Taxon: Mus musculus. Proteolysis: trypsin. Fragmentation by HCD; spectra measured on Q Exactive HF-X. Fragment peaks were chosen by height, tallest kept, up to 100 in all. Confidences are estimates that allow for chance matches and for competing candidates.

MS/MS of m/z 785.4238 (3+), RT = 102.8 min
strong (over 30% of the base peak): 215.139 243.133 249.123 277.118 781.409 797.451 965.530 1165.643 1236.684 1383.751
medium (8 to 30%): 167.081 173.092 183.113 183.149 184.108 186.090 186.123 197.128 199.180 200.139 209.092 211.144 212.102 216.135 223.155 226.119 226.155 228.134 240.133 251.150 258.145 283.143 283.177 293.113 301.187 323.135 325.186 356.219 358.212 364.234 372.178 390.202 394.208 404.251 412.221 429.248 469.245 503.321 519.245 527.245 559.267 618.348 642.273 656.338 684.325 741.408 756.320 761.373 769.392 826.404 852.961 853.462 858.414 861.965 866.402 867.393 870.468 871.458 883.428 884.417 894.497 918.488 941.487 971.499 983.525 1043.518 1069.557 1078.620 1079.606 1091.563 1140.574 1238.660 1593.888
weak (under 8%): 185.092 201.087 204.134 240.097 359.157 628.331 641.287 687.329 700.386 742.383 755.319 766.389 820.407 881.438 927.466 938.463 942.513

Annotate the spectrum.
y(3) +KEK at 404.251 | y(4) +V at 503.321 | y(5) +D at 618.348 | y(6) +Y at 781.409 | y(7) +L at 894.497 | y(8) +A at 965.530 | y(9) +L at 1078.620 | y(10) +S at 1165.643 | y(11) +A at 1236.684 | y(12) +F at 1383.751 | y(14) +PI at 1593.888 | y(14)(2+) at 797.451 | y(15)(2+) +E at 861.965 | b(2) +FE at 277.118 | b(3) +I at 390.202 | b(4) +E at 519.245 | b(6) +IE at 761.373 | b(7) +P at 858.414 | b(8) +I at 971.499 | y(2)-18 at 258.145 | y(15)-18(2+) at 852.961 | y(15)-17(2+) at 853.462 | a(2) at 249.123 | internal-IEI at 356.219 | internal-PIF at 358.212 | internal-EIE at 372.178 | internal-PIFA at 429.248

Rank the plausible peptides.
FEIEIEPIFASLALYDVKEK, probability 0.99

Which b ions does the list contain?
b2, b3, b4, b6, b7 and b8.

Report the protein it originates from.
Dedicator of cytokinesis protein 7 (Dock7, Q8R1A4), residues 274 to 293.

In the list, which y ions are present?
y3, y4, y5, y6, y7, y8, y9, y10, y11, y12, y14 and y15.

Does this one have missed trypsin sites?
1, namely after K18.